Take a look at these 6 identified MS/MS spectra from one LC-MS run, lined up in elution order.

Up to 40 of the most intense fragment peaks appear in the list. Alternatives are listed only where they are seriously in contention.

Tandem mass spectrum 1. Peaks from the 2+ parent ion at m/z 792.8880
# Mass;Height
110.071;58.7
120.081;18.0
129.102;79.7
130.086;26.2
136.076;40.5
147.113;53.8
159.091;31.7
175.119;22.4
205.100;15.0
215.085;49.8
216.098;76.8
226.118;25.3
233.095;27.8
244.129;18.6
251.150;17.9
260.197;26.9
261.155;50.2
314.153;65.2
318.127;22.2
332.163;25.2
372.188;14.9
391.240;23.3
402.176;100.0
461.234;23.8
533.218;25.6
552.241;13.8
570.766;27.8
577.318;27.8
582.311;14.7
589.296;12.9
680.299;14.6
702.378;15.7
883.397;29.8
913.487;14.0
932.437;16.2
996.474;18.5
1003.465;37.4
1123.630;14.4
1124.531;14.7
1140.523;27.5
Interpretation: MTVLHADDIQAENK
Reliability: 0.99
Theoretical neutral mass: 1583.7614 Da | Observed mass: 1583.761 Da
Annotation:
147.113 y1
261.155 y2
461.234 y4
589.296 y5
702.378 y6
932.437 y8
1003.465 y9
1140.523 y10
570.766 y10 2+
233.095 b2
332.163 b3
582.311 b5
883.397 b8
996.474 b9
1124.531 b10
129.102 y1-H2O
130.086 y1-NH3
244.129 y2-NH3
372.188 y3-H2O
215.085 b2-H2O
314.153 b3-H2O
205.100 a2
251.150 int. LH
110.071 Imm-H

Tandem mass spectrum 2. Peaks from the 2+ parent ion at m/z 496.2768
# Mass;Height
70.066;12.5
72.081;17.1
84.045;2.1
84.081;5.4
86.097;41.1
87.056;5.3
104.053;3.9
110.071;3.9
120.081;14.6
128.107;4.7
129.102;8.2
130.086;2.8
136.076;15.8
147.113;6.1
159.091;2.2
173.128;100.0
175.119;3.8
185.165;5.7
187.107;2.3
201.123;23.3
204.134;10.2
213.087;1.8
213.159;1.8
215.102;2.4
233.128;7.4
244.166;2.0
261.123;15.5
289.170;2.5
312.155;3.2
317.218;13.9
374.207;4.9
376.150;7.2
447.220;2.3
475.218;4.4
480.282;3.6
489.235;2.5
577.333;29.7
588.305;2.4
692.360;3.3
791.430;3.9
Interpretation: SIVDPYIGK
Reliability: 0.99
Theoretical neutral mass: 990.5386 Da | Observed mass: 990.539 Da
Annotation:
147.113 y1
204.134 y2
317.218 y3
480.282 y4
577.333 y5
289.170 y5 2+
692.360 y6
791.430 y7
201.123 b2
129.102 y1-H2O
130.086 y1-NH3
187.107 y2-NH3
173.128 a2
185.165 int. IV-CO
213.087 int. DP
213.159 int. IV
215.102 int. VD
233.128 int. PY-CO
261.123 int. PY
312.155 int. VDP
374.207 int. PYI
376.150 int. DPY
475.218 int. VDPY
489.235 int. DPYI
70.066 Imm-P
72.081 Imm-V
84.081 Imm-K-NH3
86.097 Imm-L/I
136.076 Imm-Y

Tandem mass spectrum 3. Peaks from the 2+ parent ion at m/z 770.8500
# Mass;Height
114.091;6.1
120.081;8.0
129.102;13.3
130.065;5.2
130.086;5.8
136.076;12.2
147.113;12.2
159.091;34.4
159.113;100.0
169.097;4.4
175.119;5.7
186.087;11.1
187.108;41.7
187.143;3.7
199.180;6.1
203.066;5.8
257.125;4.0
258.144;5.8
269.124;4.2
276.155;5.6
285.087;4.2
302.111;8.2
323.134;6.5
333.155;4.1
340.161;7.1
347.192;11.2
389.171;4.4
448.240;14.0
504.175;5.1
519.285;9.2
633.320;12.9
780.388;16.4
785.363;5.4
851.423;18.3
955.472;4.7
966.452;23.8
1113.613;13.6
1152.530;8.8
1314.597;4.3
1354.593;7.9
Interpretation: SVSDWDAFNATAEK
Reliability: 0.99
Theoretical neutral mass: 1539.6842 Da | Observed mass: 1539.685 Da
Annotation:
147.113 y1
276.155 y2
347.192 y3
448.240 y4
633.320 y6
780.388 y7
851.423 y8
966.452 y9
1152.530 y10
1354.593 y12
187.108 b2
389.171 b4
129.102 y1-H2O
130.086 y1-NH3
258.144 y2-H2O
169.097 b2-H2O
159.113 a2
186.087 int. NA
203.066 int. SD
302.111 int. DW
333.155 int. AFN
504.175 int. SDWD
120.081 Imm-F
159.091 Imm-W

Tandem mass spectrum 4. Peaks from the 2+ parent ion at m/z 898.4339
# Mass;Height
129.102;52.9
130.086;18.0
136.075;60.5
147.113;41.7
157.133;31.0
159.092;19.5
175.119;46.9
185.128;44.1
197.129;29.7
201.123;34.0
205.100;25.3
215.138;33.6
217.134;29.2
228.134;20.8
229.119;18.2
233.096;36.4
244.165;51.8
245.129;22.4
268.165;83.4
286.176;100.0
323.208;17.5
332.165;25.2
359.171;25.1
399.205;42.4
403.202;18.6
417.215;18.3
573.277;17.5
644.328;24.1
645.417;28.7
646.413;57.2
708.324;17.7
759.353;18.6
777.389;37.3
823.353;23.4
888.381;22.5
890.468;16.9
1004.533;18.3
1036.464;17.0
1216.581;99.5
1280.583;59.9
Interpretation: ALTMVPFNVDAEDM(ox)VK
Reliability: 0.99
Theoretical neutral mass: 1794.8532 Da | Observed mass: 1794.853 Da
Annotation:
147.113 y1
708.324 y6
823.353 y7
1036.464 y9
1280.583 y11
185.128 b2
286.176 b3
417.215 b4
129.102 y1-H2O
130.086 y1-NH3
644.328 y6-CH4SO
759.353 y7-CH4SO
1216.581 y11-CH4SO
268.165 b3-H2O
399.205 b4-H2O
157.133 a2
332.165 int. TMV
359.171 int. PFN

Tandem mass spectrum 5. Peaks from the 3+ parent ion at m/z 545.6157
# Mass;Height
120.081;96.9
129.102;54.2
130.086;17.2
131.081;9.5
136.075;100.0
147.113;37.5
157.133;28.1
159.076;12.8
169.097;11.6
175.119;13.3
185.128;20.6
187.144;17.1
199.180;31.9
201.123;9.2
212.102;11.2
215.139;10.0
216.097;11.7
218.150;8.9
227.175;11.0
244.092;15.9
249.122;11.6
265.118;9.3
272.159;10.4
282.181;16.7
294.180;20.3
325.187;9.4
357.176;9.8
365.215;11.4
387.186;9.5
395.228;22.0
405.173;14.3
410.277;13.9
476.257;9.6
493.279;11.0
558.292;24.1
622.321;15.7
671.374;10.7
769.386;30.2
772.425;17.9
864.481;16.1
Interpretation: LASALDYETLYTFK
Reliability: 0.99
Theoretical neutral mass: 1633.8239 Da | Observed mass: 1633.825 Da
Annotation:
147.113 y1
294.180 y2
395.228 y3
558.292 y4
671.374 y5
772.425 y6
185.128 b2
272.159 b3
129.102 y1-H2O
130.086 y1-NH3
325.187 b4-H2O
157.133 a2
131.081 int. AS-CO
159.076 int. AS
187.144 int. TL-CO
215.139 int. TL
249.122 int. TF
265.118 int. YT
387.186 int. SALD
120.081 Imm-F
136.075 Imm-Y
Probable second peptide in the scan: NELKPALVFEQFAK (3+), giving y2 218.150, b2 244.092, b3 357.176, y3 365.215, y4 493.279, y5 622.321, y6 769.386

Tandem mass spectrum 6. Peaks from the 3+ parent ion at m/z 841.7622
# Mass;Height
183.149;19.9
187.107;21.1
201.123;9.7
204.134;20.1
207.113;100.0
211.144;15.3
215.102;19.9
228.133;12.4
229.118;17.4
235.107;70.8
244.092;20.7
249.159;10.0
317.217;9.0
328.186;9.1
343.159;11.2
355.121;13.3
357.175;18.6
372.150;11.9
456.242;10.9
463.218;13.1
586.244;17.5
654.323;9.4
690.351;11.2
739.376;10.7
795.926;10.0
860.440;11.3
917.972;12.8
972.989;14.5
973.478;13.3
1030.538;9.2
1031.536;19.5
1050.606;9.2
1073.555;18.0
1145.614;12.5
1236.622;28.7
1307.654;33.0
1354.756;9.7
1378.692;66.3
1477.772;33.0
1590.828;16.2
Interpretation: AYIDVQNELVAAYNELRDELGK
Reliability: 0.99
Theoretical neutral mass: 2522.2653 Da | Observed mass: 2522.265 Da
Annotation:
204.134 y2
317.217 y3
1073.555 y9
1236.622 y10
1307.654 y11
1378.692 y12
1477.772 y13
795.926 y14 2+
860.440 y15 2+
235.107 b2
463.218 b4
187.107 y2-NH3
972.989 b17-H2O 2+
973.478 b17-NH3 2+
207.113 a2
201.123 int. ID-CO
215.102 int. DV
228.133 int. VQ
229.118 int. ID
244.092 int. NE
328.186 int. IDV
343.159 int. DVQ
357.175 int. NEL
372.150 int. QNE
456.242 int. IDVQ

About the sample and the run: Multi-omics study (metagenomics, metatranscriptomics, metabolomics and metaproteomics) of fecal microbiomes from people with Parkinson's disease, people with idiopathic REM sleep behaviour disorder (a prodrome of Parkinson's disease) and healthy controls. These runs are label-free metaproteomics of stool samples, aimed at functional differences of the gut microbiome between the groups. Sample conditions: organism: human gut metagenome; material: feces. Protein digestion was performed with trypsin. The mass spectrometer used for acquisition was Q Exactive HF.